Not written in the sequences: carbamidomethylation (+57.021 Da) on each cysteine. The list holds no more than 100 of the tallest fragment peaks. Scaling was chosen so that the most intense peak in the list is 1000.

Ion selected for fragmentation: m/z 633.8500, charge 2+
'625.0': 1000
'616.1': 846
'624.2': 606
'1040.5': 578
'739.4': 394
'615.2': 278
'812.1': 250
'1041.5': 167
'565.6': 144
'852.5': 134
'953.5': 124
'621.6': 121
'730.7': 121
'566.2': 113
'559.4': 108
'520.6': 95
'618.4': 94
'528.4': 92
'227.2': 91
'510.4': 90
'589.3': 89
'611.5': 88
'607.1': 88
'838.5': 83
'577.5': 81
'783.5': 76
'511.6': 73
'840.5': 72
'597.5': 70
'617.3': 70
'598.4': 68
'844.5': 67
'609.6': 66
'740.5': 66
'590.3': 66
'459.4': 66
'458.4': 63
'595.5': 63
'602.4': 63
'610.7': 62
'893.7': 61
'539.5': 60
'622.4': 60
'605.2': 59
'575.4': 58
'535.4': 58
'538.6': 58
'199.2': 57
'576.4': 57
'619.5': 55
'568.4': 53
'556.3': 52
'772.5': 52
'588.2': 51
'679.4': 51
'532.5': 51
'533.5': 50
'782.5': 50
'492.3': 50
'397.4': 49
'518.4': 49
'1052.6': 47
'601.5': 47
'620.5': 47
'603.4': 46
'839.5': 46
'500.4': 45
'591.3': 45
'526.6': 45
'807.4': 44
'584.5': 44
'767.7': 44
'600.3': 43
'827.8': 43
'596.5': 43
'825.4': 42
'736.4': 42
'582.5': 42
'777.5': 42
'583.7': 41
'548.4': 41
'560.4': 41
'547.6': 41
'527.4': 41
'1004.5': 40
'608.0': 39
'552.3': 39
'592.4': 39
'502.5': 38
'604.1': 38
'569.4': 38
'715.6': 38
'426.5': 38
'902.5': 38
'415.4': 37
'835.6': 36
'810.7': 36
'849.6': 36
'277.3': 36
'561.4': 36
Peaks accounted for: {"510.4": "y4", "739.4": "y6", "852.5": "y7", "953.5": "y8", "1040.5": "y9", "577.5": "y10^2", "227.2": "b2", "528.4": "b5", "492.3": "y4-18", "902.5": "b8-18", "199.2": "a2", "625.0": "precursor-18^2", "1041.5": "y9+i"}
Proposed peptide: LLSTIDNYISK
How sure: confident, 99%
PTMs: none
Elemental formula: C57H95N13O19
Theoretical neutral mass: 1265.6867 Da
Explained intensity: 30%
Bond coverage: 6 of 10
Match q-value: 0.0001
Order not fixed by the main ion series: D6-N7, Y8-K11

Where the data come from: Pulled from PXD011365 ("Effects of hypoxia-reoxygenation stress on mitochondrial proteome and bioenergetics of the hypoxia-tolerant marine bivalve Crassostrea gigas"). Organism(s): Magallana gigas. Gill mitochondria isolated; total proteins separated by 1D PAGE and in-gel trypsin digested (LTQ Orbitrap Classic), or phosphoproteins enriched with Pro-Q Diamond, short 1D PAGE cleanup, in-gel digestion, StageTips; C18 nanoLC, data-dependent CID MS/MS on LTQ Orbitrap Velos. Experimental condition: material: gill mitochondria; extract: phosphoprotein-enriched mitochondrial proteins. Peptides were produced with trypsin as the protease. Fragment tolerance: 0.5 m/z.